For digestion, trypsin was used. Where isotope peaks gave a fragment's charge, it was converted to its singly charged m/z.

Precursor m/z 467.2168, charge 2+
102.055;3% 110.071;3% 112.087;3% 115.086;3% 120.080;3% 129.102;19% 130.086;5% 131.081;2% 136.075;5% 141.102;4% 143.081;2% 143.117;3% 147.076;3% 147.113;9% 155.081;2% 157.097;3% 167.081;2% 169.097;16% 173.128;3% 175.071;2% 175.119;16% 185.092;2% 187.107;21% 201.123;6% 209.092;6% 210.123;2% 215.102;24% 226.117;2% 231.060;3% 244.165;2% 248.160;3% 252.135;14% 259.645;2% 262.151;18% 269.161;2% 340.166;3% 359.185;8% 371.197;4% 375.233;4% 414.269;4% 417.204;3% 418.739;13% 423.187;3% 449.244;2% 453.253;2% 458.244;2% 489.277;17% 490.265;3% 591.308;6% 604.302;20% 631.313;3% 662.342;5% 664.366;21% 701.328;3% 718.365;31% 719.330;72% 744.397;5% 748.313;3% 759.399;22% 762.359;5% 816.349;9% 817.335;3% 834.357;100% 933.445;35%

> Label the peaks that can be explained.
| m/z | ion |
|---|---|
| 175.119 | y1 +R |
| 262.151 | y2 +S |
| 375.233 | y3 +L |
| 489.277 | y4 +N |
| 604.302 | y5 +D |
| 719.330 | y6 +D |
| 834.357 | y7 +D |
| 215.102 | b2 +VD |
| 816.349 | y7-H2O |
| 817.335 | y7-NH3 |
| 187.107 | a2 |
| 173.128 | internal LS-CO |
| 201.123 | internal LS |
| 231.060 | internal DD |
| 112.087 | Imm-R-NH3 |

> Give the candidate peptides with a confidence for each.
VDDDNLSR [confident, 99%]